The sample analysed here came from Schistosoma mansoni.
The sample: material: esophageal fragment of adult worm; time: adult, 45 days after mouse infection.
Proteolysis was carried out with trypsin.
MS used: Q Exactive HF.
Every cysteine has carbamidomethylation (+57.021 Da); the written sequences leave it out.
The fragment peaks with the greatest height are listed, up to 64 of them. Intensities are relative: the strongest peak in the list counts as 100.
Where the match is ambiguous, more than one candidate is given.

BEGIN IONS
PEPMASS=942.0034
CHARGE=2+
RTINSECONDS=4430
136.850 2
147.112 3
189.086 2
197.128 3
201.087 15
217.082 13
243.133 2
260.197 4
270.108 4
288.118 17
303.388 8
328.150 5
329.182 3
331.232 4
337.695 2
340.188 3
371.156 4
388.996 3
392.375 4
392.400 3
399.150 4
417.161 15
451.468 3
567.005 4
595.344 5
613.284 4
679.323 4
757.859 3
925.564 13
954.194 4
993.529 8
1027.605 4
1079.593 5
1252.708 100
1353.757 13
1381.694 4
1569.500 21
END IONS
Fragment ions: 147.11 is y1, 189.09 is a2, 201.09 is int. EA, 217.08 is b2, 243.13 is int. EL, 260.20 is y2, 270.11 is b3-H2O, 288.12 is b3, 328.15 is int. TPE, 331.23 is y3, 340.19 is int. PLE, 399.15 is b4-H2O, 417.16 is b4, 595.34 is int. PLEAAL, 613.28 is b6-H2O, 925.56 is y9, 1252.71 is y12, 1353.76 is y13
Best match: SEAELTPETPLEAALALK
Estimated probability: 99%
Modifications: none; Error: -0.7 ppm; Bond coverage: 9 of 17; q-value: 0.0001; Source protein: Putative heat shock protein 70 (Hsp70)-interacting protein (G4VMR7); Residues: 54-71; Taxon: Schistosoma mansoni; Observed mass: 1881.992 Da; Order not shown by the fragments: S1-E2, P7-T9, P10-L15